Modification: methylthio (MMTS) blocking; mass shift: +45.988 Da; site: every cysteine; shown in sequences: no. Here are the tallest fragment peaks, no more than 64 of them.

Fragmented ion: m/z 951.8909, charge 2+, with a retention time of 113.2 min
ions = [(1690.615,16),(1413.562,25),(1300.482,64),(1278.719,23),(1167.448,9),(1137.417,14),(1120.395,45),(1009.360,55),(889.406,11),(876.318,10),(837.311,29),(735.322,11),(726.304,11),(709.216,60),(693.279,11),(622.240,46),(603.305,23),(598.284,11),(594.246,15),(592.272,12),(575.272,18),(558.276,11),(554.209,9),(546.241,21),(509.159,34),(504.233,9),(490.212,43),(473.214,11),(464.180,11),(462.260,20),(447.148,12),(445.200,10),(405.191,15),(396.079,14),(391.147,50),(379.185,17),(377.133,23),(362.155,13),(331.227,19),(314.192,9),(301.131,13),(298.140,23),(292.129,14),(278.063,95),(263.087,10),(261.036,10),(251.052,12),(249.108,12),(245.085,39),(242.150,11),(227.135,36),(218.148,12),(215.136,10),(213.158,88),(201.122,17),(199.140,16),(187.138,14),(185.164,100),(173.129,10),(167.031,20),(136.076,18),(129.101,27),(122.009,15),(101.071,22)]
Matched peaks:
263.087 → y2 +ED
709.216 → y6
837.311 → y7 +K
1009.360 → y9 +GD
1137.417 → y10 +Q
1300.482 → y11 +Y
1413.562 → y12 +L
1690.615 → y14 +CQ
213.158 → b2 +LV
362.155 → b3 +C
490.212 → b4 +Q
603.305 → b5 +L
1120.395 → y10-17
185.164 → a2
298.140 → PEA internal
377.133 → VCQ internal
391.147 → CQL internal
464.180 → YQGD internal
554.209 → CQLY internal
101.071 → immonium Q
136.076 → immonium Y
Candidate sequences:
1) LVCQLYQGDKPEACED | 99%
PTMs: only the fixed ones; Chemical formula: C78H123N19O28S4; Monoisotopic mass: 1901.7668 Da; Backbone bonds with an ion: 9 of 15; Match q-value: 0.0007; Neutral mass: 1901.767 Da; Termini: one end was not made by the enzyme; Residues the ladder does not order: L1-V2, G8-D9, P11-C14, E15-D16

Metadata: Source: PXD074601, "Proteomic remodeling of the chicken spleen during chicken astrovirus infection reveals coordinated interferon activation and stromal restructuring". Sample origin: Gallus gallus. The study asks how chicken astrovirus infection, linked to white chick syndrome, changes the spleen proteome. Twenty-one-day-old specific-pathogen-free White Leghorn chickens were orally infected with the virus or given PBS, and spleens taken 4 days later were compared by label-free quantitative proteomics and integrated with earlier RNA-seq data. The sample: strain: specific-pathogen-free White Leghorn; material: spleen; time: 4 days post-infection. Proteolysis was carried out with trypsin. Instrument for these spectra: Q Exactive.